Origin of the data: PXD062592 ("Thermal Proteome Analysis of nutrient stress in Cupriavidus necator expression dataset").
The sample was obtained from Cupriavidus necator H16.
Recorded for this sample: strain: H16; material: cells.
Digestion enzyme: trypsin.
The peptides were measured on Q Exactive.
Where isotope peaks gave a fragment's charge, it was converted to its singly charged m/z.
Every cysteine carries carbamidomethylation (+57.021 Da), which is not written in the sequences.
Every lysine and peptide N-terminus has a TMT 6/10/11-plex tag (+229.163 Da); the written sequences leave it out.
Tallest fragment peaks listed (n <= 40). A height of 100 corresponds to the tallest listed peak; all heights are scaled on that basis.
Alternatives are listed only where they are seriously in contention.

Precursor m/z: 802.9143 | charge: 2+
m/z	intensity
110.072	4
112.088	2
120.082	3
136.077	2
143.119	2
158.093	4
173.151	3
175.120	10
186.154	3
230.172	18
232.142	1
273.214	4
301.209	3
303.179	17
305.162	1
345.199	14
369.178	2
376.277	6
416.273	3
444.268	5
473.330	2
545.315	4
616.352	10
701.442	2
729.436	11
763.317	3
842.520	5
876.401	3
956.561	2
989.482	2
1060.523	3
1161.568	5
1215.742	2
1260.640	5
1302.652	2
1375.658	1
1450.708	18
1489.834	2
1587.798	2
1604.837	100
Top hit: DVTALINACDAGR
P(correct): 99%
Next best: none
Theoretical neutral mass: 1603.8191 Da
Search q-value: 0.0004
From protein: DNA topoisomerase (topB, Q0K5G1)
Protein positions: 96-108
Organism: Cupriavidus necator
Order not fixed by the main ion series: A8-D10
Peaks accounted for:
110.072	4	?
112.088	2	imm R-17
120.082	3	?
136.077	2	?
143.119	2	?
158.093	4	y1-17
173.151	3	?
175.120	10	y1
186.154	3	?
230.172	18	tag ion
232.142	1	y2
273.214	4	?
301.209	3	?
303.179	17	y3
305.162	1	?
345.199	14	b1
369.178	2	?
376.277	6	?
416.273	3	a2
444.268	5	b2
473.330	2	?
545.315	4	b3
616.352	10	b4
701.442	2	a5
729.436	11	b5
763.317	3	y7
842.520	5	b6
876.401	3	y8
956.561	2	b7
989.482	2	y9
1060.523	3	y10
1161.568	5	y11
1215.742	2	?
1260.640	5	y12
1302.652	2	b10
1375.658	1	?
1450.708	18	?
1489.834	2	?
1587.798	2	?
1604.837	100	precursor